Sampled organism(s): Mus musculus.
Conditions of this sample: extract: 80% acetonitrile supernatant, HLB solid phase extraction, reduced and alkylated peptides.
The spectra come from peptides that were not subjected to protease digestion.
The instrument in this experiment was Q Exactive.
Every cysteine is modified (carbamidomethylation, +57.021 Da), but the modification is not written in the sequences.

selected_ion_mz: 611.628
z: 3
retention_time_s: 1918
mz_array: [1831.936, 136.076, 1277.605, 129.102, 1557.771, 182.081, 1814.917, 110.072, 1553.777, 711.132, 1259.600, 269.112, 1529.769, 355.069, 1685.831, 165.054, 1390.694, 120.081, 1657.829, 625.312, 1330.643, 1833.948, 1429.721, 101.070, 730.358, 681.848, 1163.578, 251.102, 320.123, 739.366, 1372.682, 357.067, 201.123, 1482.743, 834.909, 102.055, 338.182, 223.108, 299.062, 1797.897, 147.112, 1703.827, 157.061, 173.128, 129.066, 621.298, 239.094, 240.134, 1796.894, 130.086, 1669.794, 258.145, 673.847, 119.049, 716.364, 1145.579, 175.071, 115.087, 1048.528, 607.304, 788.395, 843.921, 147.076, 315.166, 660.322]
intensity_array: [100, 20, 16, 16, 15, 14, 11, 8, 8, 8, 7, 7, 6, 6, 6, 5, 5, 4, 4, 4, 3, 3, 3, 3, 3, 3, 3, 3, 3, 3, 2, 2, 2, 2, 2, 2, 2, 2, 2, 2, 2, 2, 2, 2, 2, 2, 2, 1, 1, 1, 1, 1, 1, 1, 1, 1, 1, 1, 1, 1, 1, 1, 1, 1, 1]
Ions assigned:
immonium H	110.072
immonium Y	136.076
a2+	173.128
y1+	182.081
b2+	201.123
internal-GLS-H2O	240.134
y2-H2O+	251.102
internal-GLS	258.145
y2+	269.112
internal-SGGL	315.166
b3+	338.182
b15-H2O++	730.358
b15++	739.366
b13-H2O+	1259.600
b13+	1277.605
b14-H2O+	1372.682
b14+	1390.694
Proposed peptide: SIHTKTTSGYSGGLSSSY - 0.90
Monoisotopic mass: 1831.8588 Da
Explained intensity: 27%
Bonds covered: 7 of 17
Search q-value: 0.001
Protein match: Keratin, type II cytoskeletal 8 (Krt8, P11679)
Location: 416-433
Species: Mus musculus
Order not shown by the fragments: S1-I2, T4-G13